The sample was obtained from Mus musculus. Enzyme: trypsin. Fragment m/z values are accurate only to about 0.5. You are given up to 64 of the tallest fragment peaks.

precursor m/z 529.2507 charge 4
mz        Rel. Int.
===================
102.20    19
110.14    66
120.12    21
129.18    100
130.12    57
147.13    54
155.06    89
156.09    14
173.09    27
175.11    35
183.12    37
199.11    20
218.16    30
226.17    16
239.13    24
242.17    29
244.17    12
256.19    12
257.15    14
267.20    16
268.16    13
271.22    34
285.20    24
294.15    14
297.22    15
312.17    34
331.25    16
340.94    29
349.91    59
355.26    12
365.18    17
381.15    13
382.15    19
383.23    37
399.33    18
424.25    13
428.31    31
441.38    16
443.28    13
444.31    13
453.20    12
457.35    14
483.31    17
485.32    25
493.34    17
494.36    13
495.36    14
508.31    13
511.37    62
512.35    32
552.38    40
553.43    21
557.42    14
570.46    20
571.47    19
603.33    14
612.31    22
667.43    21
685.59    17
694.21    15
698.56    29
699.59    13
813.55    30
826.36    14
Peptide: EAENFHEDDDVDVRPAKK [strong]
Modified residues: none | Molecular formula: C89H136N26O34 | Backbone bonds with an ion: 5 of 17 | Protein: Nexilin (Nexn, Q7TPW1) | Taxon: Mus musculus | Residues whose order the peaks leave open: E1-H6, E7-V11, V13-R14, P15-K17
Peak annotations: 147.13 -> y1+, 443.28 -> y4+, 698.56 -> y6+, 349.91 -> y6++, 813.55 -> y7+, 694.21 -> y12++, 129.18 -> y1-H2O+, 183.12 -> b2-H2O+, 312.17 -> b3-H2O+, 173.09 -> a2+, 110.14 -> imm. H, 120.12 -> imm. F, 699.59 -> y6+ M+1